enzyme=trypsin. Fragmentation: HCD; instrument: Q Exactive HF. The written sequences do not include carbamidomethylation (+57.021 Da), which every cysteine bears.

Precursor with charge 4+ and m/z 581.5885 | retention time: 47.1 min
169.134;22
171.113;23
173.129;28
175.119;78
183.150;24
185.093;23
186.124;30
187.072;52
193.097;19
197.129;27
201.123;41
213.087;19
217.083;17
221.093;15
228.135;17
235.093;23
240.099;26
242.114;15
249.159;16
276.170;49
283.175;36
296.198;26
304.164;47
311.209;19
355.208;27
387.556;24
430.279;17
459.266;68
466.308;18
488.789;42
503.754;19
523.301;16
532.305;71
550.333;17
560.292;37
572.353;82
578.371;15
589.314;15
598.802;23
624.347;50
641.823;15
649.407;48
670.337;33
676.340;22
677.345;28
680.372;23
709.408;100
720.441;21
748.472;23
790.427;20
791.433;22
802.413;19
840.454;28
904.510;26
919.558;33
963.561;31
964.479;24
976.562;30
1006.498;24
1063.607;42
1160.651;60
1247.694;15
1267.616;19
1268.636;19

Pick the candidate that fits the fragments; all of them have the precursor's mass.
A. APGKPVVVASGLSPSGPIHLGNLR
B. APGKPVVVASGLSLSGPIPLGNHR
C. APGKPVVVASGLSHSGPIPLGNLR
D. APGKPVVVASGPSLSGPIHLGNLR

Select A (APGKPVVVASGLSPSGPIHLGNLR). Matched b and y fragment ions: 18 for A, 10 for B, 12 for C and 14 for D.

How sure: secure, 99%
Assigned peaks: 169.134: internal-PV-CO, 171.113: internal-VA, 173.129: internal-LS-CO, 175.119: y1, 185.093: internal-SP, 186.124: internal-GK, 197.129: internal-PV, 201.123: internal-LS, 228.135: internal-NL, 242.114: internal-PSG, 283.175: internal-PGK, 296.198: internal-PVV, 355.208: y6++, 387.556: y11+++, 459.266: y4, 488.789: y9++, 523.301: y10-H2O++, 532.305: y10++, 550.333: b6, 572.353: y5, 578.371: internal-PGKPVV, 624.347: y12++, 649.407: b7, 709.408: y6, 748.472: b8, 919.558: y8, 963.561: b11, 976.562: y9, 1063.607: y10, 1160.651: y11, 1247.694: y12